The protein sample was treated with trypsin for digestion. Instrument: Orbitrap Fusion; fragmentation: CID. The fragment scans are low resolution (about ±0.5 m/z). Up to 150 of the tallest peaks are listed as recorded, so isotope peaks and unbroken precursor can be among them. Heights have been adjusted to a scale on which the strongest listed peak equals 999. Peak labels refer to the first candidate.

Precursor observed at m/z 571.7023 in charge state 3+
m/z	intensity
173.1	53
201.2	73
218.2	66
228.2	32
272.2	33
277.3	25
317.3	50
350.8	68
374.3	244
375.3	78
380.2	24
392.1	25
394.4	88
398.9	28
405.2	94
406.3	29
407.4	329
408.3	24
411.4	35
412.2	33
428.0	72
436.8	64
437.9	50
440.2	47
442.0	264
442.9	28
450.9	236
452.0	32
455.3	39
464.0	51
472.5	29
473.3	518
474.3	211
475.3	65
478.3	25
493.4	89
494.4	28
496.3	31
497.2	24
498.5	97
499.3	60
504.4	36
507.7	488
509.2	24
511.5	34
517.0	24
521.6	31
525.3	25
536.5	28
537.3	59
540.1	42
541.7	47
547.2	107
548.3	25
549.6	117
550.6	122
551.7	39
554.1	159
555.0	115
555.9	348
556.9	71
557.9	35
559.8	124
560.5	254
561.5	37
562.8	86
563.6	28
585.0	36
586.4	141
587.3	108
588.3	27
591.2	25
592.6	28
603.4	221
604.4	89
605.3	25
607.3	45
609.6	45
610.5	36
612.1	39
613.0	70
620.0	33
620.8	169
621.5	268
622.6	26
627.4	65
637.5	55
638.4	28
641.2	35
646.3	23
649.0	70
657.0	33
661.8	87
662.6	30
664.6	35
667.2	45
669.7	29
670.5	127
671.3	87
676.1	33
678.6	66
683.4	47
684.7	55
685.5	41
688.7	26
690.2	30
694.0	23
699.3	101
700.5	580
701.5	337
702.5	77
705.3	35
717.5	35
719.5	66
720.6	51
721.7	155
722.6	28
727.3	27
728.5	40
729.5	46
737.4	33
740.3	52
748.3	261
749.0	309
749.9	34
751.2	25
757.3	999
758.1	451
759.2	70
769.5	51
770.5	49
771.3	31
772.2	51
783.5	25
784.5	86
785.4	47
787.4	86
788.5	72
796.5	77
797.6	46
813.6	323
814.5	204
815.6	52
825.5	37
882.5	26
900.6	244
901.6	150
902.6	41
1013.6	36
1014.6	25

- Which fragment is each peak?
  * 218.2 = y2 +AK
* 317.3 = y3 +V
* 374.3 = y4 +G
* 473.3 = y5 +V
* 586.4 = y6 +L
* 813.6 = y8 +LN
* 407.4 = y8(2+)
* 555.9 = y11(2+) +PSI
* 603.4 = b5
* 787.4 = b7 +PS
* 394.4 = b7(2+)
* 900.6 = b8 +I
* 450.9 = b8(2+)
* 620.8 = b11(2+) +LNL
* 670.5 = b12(2+) +V
* 699.3 = b13(2+) +G
* 442.0 = b8-H2O(2+)
* 498.5 = b9-H2O(2+) or y10-H2O(2+)
* 507.7 = y10(2+) or b9(2+)
* 700.5 = y7 or b6
* 375.3 = y4 13C
* 474.3 = y5 13C
* 604.4 = b5 13C
* 814.5 = y8 13C
* 901.6 = b8 13C

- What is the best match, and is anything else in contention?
  VVKLYPSILNLVGVAK
Match probability: 99%
Other candidates: none found

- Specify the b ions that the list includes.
  b5, b7, b8, b11, b12 and b13.

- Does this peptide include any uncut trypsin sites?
  The chain stayed uncut after K3, which makes 1.